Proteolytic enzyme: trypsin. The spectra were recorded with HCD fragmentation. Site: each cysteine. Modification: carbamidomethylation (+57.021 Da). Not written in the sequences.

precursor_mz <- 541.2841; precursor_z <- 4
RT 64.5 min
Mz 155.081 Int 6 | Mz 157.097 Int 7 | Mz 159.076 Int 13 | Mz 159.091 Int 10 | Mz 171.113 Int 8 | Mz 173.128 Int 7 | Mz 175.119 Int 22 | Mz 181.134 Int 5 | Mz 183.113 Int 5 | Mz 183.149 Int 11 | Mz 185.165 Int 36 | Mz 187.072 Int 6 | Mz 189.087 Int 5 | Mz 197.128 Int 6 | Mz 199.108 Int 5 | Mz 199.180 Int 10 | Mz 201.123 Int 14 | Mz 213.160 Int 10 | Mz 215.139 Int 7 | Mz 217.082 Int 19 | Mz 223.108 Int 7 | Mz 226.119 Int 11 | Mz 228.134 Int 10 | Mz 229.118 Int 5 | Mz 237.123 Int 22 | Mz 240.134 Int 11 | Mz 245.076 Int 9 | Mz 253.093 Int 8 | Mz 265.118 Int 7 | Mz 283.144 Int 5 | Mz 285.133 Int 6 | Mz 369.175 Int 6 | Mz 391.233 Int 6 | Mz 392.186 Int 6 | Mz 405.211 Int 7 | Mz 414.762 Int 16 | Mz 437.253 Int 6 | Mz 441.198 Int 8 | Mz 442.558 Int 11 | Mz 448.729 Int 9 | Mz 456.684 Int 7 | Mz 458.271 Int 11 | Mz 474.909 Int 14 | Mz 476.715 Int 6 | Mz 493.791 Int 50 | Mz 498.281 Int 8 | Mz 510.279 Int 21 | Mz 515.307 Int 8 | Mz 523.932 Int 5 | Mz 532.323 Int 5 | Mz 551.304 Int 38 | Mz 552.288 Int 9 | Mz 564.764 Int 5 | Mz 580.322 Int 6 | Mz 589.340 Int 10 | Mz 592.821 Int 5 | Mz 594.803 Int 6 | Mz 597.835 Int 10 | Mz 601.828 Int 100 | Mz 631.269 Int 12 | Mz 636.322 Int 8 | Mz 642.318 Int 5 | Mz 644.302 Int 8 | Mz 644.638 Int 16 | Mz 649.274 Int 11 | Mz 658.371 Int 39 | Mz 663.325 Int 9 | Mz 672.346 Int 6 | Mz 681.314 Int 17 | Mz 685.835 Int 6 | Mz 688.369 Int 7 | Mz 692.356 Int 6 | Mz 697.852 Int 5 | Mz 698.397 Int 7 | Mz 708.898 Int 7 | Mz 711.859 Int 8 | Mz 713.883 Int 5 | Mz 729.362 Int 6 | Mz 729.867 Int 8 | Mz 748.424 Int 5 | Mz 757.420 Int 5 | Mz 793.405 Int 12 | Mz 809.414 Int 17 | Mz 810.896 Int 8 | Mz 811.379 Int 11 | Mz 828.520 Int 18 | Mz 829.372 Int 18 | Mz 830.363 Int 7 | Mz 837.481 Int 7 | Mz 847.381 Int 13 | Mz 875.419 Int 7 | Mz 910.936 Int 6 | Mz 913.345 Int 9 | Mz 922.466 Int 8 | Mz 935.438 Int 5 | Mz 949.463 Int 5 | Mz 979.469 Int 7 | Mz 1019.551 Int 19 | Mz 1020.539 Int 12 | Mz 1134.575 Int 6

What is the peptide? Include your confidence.
1) Q[Deamidated]KEFDPTITDASLSLPSRR, 99%

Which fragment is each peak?
y(1) = 175.12; b(2)-H2O = 240.13; b(3)-H2O = 369.18; internal KEF = 405.21; y(7)++ = 414.76; y(8)++ = 458.27; y(9)++ = 493.79; y(4)-NH3 = 498.28; y(4) = 515.31; y(10)++ = 551.30; y(11)-H2O++ = 592.82; y(11)++ = 601.83; b(5)-H2O = 631.27; b(5) = 649.27; y(12)++ = 658.37; y(6)-NH3 = 698.40; y(13)++ = 708.90; y(14)-H2O++ = 748.42; y(14)++ = 757.42; b(7)-H2O = 829.37; b(7)-NH3 = 830.36; b(7) = 847.38

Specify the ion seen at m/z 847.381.
The signal at m/z 847.381 corresponds to b(7), namely the first 7 residues (QKEFDPT), charge 1+.

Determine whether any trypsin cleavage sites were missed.
The count is 2, after K2 and R18.

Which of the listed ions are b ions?
b5 and b7.